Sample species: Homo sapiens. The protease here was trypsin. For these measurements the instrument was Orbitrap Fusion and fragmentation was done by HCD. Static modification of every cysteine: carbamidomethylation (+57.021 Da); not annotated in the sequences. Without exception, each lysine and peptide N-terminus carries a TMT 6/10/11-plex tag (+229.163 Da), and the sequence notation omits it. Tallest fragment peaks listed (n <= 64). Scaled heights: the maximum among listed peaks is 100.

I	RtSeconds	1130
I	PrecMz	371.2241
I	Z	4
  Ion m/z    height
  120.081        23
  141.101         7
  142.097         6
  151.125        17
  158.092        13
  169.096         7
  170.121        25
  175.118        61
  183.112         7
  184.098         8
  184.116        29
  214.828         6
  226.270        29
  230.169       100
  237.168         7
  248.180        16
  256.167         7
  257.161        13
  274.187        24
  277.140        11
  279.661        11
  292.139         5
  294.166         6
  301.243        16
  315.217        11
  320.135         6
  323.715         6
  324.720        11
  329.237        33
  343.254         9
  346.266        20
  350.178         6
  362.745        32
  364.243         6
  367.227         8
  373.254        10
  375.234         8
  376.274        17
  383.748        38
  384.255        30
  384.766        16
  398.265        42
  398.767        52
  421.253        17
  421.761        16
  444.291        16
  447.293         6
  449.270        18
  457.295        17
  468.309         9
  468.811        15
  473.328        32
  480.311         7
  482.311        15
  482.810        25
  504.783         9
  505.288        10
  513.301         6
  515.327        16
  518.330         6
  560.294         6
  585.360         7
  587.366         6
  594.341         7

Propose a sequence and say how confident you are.
VQQMHRPK (prob. 0.99)

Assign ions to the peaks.
- 230.169: whole tag
- 383.748: y4 2+
- 329.237: b1
- 473.328: y2
- 449.270: y5 2+
- 457.295: b2
- 376.274: y1
- 301.243: a1
- 315.217: y3 2+
- 505.288: b6 2+
- 504.783: y6-NH3 2+
- 375.234: y4-NH3 2+
- 256.167: y4 3+
- 237.168: y2 2+
- 585.360: b3
- 513.301: y6 2+

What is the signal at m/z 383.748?
m/z 383.748 represents y4 2+, namely the last 4 residues (HRPK), charge 2+.

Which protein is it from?
Ataxin-3 (ATXN3, P54252), residues 183 to 190.